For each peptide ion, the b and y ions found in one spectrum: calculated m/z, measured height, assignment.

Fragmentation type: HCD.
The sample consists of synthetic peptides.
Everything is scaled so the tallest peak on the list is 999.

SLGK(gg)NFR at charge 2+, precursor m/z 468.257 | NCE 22
175.119: 40 (y1); 201.123: 280 (b2); 258.145: 30 (b3); 322.187: 40 (y2); 339.688: 40 (y4^2+); 368.198: 470 (y5^2+); 424.741: 130 (y6^2+); 436.230: 120 (y3); 500.283: 50 (b4); 614.326: 20 (b5)
678.368: 90 (y4); 735.390: 999 (y5); 761.394: 20 (b6)

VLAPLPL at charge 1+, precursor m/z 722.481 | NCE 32
213.160: 100 (b2); 229.155: 999 (y2); 284.197: 90 (b3); 342.239: 30 (y3); 381.250: 130 (b4); 439.292: 120 (y4); 494.334: 70 (b5); 510.329: 50 (y5)

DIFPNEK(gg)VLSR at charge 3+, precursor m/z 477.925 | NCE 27
175.119: 50 (y1); 229.118: 210 (b2); 262.151: 90 (y2); 358.724: 20 (y5^2+); 375.235: 150 (y3); 376.187: 20 (b3); 423.246: 20 (y6^2+); 474.303: 130 (y4); 480.267: 120 (y7^2+); 528.793: 889 (y8^2+)
602.328: 999 (y9^2+); 716.441: 40 (y5); 845.484: 50 (y6); 959.527: 160 (y7)